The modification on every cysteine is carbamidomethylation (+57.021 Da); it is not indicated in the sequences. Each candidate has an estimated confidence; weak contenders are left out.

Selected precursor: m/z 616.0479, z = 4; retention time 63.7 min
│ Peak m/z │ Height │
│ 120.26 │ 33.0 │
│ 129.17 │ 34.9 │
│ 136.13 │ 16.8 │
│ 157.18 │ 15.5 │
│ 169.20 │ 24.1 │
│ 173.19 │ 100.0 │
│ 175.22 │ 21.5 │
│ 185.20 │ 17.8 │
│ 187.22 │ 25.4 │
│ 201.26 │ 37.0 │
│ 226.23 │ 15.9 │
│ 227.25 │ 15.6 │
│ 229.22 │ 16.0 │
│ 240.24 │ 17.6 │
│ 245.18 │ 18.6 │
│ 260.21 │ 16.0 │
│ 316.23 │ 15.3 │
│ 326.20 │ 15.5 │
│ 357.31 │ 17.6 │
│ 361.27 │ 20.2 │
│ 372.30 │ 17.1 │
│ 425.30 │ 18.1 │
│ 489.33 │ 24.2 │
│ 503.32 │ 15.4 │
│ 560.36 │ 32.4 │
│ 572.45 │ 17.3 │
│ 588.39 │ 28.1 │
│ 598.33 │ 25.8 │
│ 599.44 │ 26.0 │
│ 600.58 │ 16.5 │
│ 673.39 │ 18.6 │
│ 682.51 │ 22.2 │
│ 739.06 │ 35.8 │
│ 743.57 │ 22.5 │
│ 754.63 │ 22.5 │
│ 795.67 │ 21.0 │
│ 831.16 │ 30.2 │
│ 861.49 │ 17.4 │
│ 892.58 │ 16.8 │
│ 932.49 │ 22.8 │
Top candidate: TVEDAVKEM[Oxidation]LEHMASTLAQGER, probability 0.80 / TVEDAVKEMLEHM[Oxidation]ASTLAQGER, probability 0.20
Protein's organism: Escherichia coli
Peak identities under the best match: 173.19 (a2), 201.26 (b2), 560.36 (y5), 489.33 (y4), 932.49 (y9), 743.57 (b7), 754.63 (y20+++), 175.22 (y1), 795.67 (y14++), 361.27 (y3), 245.18 (y4++), 673.39 (y6), 861.49 (y8), 372.30 (b7++), 157.18 (y1-H2O)

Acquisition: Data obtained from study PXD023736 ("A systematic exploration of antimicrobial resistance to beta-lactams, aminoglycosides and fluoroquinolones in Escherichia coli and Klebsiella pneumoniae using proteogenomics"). Organism(s): Escherichia coli. Sample details: material: cell pellet; medium: Mueller-Hinton II broth; time: overnight culture. The protease used was trypsin. MS instrument: Orbitrap Fusion Lumos | fragmentation: HCD. MS2 resolution: low (0.5 m/z tolerance).